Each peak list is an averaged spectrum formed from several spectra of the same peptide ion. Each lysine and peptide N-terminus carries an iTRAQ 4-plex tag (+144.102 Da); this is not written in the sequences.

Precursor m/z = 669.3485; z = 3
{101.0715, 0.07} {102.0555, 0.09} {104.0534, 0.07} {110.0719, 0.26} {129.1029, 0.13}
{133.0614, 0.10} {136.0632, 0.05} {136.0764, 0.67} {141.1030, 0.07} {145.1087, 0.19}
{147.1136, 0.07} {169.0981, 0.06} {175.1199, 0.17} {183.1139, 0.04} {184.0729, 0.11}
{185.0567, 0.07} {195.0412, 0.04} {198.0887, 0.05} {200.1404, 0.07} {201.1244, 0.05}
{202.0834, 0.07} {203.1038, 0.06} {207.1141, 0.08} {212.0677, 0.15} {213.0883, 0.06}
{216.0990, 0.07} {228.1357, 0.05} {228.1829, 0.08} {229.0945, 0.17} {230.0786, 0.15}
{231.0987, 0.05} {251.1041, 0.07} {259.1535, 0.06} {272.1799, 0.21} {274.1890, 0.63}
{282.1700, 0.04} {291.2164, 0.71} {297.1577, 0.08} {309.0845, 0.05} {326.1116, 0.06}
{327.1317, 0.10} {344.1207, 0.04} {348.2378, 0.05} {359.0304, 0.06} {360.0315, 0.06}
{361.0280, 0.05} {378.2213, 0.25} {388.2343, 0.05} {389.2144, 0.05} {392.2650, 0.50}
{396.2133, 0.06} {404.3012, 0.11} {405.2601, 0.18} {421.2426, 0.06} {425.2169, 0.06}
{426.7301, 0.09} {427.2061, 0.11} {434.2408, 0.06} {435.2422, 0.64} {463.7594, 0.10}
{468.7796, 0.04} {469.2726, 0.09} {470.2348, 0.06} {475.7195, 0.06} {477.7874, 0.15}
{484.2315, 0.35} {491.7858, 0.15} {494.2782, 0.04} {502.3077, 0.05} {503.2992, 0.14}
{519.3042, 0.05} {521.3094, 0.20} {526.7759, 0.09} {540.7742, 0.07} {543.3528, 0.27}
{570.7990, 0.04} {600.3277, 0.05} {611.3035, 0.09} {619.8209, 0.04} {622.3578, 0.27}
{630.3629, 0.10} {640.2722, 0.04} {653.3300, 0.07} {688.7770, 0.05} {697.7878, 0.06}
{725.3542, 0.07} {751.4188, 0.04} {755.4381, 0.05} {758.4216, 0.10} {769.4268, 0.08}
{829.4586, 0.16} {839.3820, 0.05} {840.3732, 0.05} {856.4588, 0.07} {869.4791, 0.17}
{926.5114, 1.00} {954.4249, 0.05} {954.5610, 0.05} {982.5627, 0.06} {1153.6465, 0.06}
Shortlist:
* KGS[Phospho]PDNIPAQQIDVR (prob. 99%)
Mods: phosphorylation on S3 | Formula: C77[13C]6H141N24[15N]2O29P | Bonds covered: 9 of 14
Peaks accounted for: imm. Q (101.0715) | cleaved tag (145.1087) | y1 (175.1199) | b3-H3PO4++ (272.1799) | y2 (274.1890) | int(PAQ) (297.1577) | int(PDN) (327.1317) | b5-H3PO4++ (378.2213) | y3 (389.2144) | int(PAQQ) (425.2169) | b5++ (427.2061) | b6-H3PO4++ (435.2422) | y8++ (463.7594) | b6-NH3++ (475.7195) | b6++ (484.2315) | b7-H3PO4++ (491.7858) | b7++ (540.7742) | b3-H3PO4 (543.3528) | y5 (630.3629) | int(PAQQID) (653.3300) | b5-H3PO4 (755.4381) | y6 (758.4216) | y7 (829.4586) | b6-H3PO4 (869.4791) | y8 (926.5114) | b7-H3PO4 (982.5627) | y10 (1153.6465)

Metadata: The biological material was derived from Plasmodium falciparum. Peptide fragmentation: HCD.